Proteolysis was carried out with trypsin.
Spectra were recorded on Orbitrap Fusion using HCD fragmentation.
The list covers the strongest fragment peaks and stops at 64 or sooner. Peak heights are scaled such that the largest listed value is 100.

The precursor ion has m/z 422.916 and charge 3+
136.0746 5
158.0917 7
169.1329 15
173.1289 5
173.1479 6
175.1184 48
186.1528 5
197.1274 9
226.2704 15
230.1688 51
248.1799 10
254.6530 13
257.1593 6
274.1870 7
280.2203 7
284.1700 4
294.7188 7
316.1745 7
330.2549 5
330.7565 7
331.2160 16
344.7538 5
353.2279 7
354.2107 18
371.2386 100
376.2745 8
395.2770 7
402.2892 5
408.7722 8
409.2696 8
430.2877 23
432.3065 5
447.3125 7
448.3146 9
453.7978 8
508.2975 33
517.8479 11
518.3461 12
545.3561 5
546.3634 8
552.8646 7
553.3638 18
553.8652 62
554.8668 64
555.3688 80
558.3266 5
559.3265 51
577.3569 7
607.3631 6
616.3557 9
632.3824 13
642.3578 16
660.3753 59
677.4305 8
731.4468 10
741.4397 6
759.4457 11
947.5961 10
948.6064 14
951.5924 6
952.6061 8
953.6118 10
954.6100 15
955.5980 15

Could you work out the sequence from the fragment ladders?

Since the precursor at m/z 422.916 has charge 3+, its neutral mass is 1265.726 Da.

From the C-terminus, the y series, with water plus one proton (19.018) as its origin:
y1 175.1184: +156.1006 = R
y2 274.1870: +99.0686 = V
y3 371.2386: +97.0516 = P
y4 508.2975: +137.0589 = H
y5 607.3631: +99.0656 = V
Last y ion to MH+: 659.37 = a gap that this step does not resolve

b series from the N-terminal end, starting value H+ (1.007):
b1 331.2160: +330.2087 = T with the terminal +229.16
b2 430.2877: +99.0717 = V
b3 559.3265: +129.0388 = E
b4 660.3753: +101.0488 = T
b5 759.4457: +99.0704 = V

Sequence matched: (+229.16)-TVETVHPVR (theoretical mass 1265.729 Da).

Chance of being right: 99%
Interpreted peaks: 158.0917 [y1-NH3], 169.1329 [int. PV-CO], 175.1184 [y1], 197.1274 [int. PV], 230.1688 [whole tag], 254.6530 [y4(2+)], 257.1593 [y2-NH3], 274.1870 [y2], 331.2160 [b1], 353.2279 [y3-H2O], 354.2107 [y3-NH3], 371.2386 [y3], 402.2892 [a2], 430.2877 [b2], 508.2975 [y4], 559.3265 [b3], 607.3631 [y5], 632.3824 [a4], 642.3578 [b4-H2O], 660.3753 [b4], 731.4468 [a5], 741.4397 [b5-H2O], 759.4457 [b5]